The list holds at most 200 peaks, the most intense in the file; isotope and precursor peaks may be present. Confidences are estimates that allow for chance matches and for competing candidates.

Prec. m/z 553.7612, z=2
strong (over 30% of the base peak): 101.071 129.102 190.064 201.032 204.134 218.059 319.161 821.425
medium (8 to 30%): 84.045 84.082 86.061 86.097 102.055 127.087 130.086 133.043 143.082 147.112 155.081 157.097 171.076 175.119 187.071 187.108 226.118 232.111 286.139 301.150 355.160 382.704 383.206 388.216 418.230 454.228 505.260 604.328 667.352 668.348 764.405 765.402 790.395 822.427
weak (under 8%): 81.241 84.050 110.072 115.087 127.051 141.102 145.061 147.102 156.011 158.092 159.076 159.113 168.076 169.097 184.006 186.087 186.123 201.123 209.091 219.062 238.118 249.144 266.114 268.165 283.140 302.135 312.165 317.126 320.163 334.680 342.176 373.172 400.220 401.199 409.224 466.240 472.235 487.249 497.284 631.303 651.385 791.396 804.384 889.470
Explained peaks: 319.161 y3, 218.059 b2, 129.102 y1-H2O, 204.134 y2, 190.064 a2, 84.045 imm(E-H2O), 84.082 imm(K-NH3), 505.260 y5, 147.112 y1, 286.139 int(VGE), 790.395 y8, 418.230 y4, 301.150 y3-H2O, 604.328 y6, 187.108 y2-NH3, 130.086 y1-NH3, 133.043 imm(C(cam)), 102.055 imm(E), 373.172 int(GEVS), 219.062 b2+i, 317.126 b3, 400.220 y4-H2O, 889.470 y9, 791.396 y8+i, 186.123 y2-H2O, 302.135 y3-NH3, 487.249 y5-H2O, 320.163 y3+i, 401.199 y4-NH3
Rank 1: GC[+57.0215]VGEVSVN[+0.9840]GK
Assignment confidence: almost certain, 99%
Modified residues: carbamidomethylation on C2 and deamidation on N9
Mass error: +0.4 ppm
Share of listed intensity explained: 50%
Source protein: Basement membrane-specific heparan sulfate proteoglycan core protein (HSPG2, P98160)
Protein positions: 4075-4085
Organism: Homo sapiens
Precursor neutral mass: 1105.508 Da
Order taken from the database: G1-C2, G4-E5

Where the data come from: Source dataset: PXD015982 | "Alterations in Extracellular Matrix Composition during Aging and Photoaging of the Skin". The analysed material came from Homo sapiens. Sample conditions: material: skin, inner arm (sun-protected). Digestion was done with trypsin. The instrument in this experiment was LTQ Orbitrap Velos.